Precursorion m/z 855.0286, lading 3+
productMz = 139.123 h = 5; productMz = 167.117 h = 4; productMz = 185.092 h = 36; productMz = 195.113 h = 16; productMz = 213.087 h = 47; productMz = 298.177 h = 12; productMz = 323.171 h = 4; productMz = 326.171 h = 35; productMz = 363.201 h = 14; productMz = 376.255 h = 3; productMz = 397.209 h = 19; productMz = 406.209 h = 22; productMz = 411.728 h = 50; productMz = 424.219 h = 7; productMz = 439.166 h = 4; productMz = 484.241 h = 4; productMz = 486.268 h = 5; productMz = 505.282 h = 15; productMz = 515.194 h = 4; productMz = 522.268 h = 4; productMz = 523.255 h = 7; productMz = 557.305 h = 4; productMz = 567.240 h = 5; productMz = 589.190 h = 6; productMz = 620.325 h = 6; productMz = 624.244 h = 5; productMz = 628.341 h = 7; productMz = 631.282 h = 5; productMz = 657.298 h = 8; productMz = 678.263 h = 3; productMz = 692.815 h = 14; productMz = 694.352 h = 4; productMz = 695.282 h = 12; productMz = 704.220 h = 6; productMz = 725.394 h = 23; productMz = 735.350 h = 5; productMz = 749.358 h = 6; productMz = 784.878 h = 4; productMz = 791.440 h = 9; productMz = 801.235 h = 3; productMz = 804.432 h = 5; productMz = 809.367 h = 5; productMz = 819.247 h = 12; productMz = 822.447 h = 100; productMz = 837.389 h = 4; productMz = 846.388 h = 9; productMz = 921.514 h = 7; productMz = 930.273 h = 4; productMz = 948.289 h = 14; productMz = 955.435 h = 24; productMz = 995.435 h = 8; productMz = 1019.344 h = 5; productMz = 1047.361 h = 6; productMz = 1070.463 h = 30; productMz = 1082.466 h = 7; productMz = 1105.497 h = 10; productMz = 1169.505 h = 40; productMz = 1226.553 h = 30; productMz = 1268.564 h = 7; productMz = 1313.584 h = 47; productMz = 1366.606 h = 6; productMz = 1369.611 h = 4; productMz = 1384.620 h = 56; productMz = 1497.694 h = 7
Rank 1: M[Oxidation]YQGGAAPDM[Oxidation]GGDDDEVPPAAGGAGPK
Probability correct: 90%
Mods: oxidation on M1 and oxidation on M10; Calculated mass: 2562.0639 Da; Protein match: Mediator of RNA polymerase II transcription subunit 37c (KIW84_035583, A0A9D4Y742); Position in protein: 616-642; Species: Pisum sativum; Precursor neutral mass: 2562.064 Da; Stretches of unproven order: M1-Q3, G4-A6, P8-E16, G22-K27
Ion assignments:
internal EVP	326.171
y9²⁺	363.201
y10²⁺	411.728
b3	439.166
y6	486.268
y7	557.305
internal PDM[Oxidation]GGD	589.190
b6	624.244
y8	628.341
b7-CH4SO	631.282
b7	695.282
y9	725.394
y10	822.447
y11	921.514

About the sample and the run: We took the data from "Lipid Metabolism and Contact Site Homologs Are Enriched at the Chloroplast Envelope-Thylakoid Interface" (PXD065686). The analysed material came from Lathyrus oleraceus. Sample conditions: material: chloroplast membrane fraction; extract: sucrose gradient membrane fraction, in-gel tryptic digest. The enzyme used for digestion was trypsin. Mass spectrometer used: Orbitrap Eclipse.